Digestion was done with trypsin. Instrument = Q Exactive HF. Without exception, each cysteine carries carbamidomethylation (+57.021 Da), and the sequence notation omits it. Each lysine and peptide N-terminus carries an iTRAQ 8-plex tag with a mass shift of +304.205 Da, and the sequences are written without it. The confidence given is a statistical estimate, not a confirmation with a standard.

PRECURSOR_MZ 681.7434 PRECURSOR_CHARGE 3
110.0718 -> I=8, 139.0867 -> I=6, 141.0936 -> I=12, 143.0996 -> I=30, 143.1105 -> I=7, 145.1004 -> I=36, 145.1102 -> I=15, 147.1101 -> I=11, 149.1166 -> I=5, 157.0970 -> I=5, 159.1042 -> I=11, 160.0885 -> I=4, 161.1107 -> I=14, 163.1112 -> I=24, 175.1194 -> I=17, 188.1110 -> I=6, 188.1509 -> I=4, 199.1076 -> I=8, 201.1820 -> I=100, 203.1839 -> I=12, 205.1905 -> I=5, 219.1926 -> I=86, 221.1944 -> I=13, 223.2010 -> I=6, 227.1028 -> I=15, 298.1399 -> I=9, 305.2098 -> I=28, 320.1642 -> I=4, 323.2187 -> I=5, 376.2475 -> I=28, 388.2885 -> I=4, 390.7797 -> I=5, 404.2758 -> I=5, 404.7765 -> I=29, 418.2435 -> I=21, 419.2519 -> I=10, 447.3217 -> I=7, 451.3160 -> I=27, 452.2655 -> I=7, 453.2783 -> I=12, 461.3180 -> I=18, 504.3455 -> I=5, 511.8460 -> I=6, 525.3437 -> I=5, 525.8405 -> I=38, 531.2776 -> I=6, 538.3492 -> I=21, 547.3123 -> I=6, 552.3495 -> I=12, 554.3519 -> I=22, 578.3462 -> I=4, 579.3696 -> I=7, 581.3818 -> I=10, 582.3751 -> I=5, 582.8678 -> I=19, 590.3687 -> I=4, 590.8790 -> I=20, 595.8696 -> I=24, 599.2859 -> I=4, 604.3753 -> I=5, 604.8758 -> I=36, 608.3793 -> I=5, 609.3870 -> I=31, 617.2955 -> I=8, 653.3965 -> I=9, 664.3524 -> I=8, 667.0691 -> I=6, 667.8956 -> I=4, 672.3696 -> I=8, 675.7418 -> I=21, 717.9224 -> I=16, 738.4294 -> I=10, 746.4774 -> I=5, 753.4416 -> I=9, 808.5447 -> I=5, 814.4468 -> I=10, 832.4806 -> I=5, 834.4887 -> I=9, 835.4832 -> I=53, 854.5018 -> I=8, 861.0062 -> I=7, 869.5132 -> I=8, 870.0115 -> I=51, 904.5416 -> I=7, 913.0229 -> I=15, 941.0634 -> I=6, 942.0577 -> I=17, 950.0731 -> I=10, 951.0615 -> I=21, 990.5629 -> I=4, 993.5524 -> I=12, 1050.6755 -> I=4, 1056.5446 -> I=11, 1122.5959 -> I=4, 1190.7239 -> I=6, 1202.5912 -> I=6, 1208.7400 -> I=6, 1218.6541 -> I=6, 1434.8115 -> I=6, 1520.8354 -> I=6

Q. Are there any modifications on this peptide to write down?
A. No, none to report.

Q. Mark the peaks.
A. y1 451.3160, y2 538.3492, y3 609.3870, y4 738.4294, y5 835.4832, y5^2 418.2435, y7 993.5524, y8 1122.5959, y10^2 834.4887, b1 376.2475, b2 808.5447, b2^2 404.7765, b3^2 461.3180, b4 1050.6755, b4^2 525.8405, b5^2 554.3519, b6 1208.7400, b6^2 604.8758, b7^2 653.3965, b8^2 717.9224, b9^2 753.4416, y9-17 1218.6541, b6-18 1190.7239, b6-18^2 595.8696, p-18^3 675.7418, internal PEA 298.1399, whole tag 305.2098

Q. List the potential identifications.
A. AKLEGTPEASK [very strong, 99%]

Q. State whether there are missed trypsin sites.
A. The missed-cleavage count is 1, with no cut after K2.

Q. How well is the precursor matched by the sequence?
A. Using the theoretical m/z of 681.7453, one obtains an error of -2.7 ppm.

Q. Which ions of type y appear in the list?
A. y1, y2, y3, y4, y5, y7, y8 and y10.